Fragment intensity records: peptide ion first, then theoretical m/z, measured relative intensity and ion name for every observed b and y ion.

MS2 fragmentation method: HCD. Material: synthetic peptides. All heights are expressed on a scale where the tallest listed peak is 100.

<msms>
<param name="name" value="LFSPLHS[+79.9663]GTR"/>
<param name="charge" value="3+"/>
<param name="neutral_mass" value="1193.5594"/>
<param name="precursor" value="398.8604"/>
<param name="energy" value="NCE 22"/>
<mzs>175.119 261.160 319.126 333.188 348.192 424.195 467.711 500.186 541.245 637.245 750.329 847.382</mzs>
<intensities>6 23 6 4 2 48 100 4 45 4 2 5</intensities>
<assignment>"y1" "b2" "y5 2+" "y3" "b3" "y7 2+" "y8 2+" "y4" "y9 2+" "y5" "y6" "y7"</assignment>
</msms>

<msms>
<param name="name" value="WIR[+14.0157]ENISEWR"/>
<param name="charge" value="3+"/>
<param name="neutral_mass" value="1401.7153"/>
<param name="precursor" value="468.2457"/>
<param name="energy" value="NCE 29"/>
<mzs>175.119 289.140 300.171 357.190 361.198 490.241 552.283 577.273 599.330 608.825 690.357 713.373 826.457 933.442</mzs>
<intensities>8 2 2 5 51 26 36 93 8 100 9 41 5 3</intensities>
<assignment>"y1" "y4 2+" "b2" "b5 2+" "y2" "y3" "y8 2+" "y4" "b4" "y9 2+" "y5" "b5" "b6" "y7"</assignment>
</msms>

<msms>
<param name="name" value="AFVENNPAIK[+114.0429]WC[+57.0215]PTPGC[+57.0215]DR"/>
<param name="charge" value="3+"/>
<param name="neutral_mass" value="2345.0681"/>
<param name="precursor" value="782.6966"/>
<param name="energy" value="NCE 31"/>
<mzs>175.119 219.113 290.146 302.629 318.181 353.153 401.679 447.224 481.695 507.198 561.267 604.251 675.310 695.803 705.298 752.345 802.351 836.390 843.400 893.412 956.484 962.382 1014.954 1064.489 1148.461 1198.621 1390.599 1503.683 1671.773</mzs>
<intensities>8 34 1 5 10 1 5 2 5 3 4 48 4 6 8 4 100 25 3 2 4 34 3 3 22 3 11 3 2</intensities>
<assignment>"y1" "b2" "y2" "y5 2+" "b3" "y6 2+" "y7 2+" "b4" "y8 2+" "y4" "b5" "y5" "b6" "y10 2+" "y6" "y11 2+" "y7" "y13 2+" "b8" "y14 2+" "b9" "y8" "y16 2+" "y17 2+" "y9" "b10" "y10" "y11" "y13"</assignment>
</msms>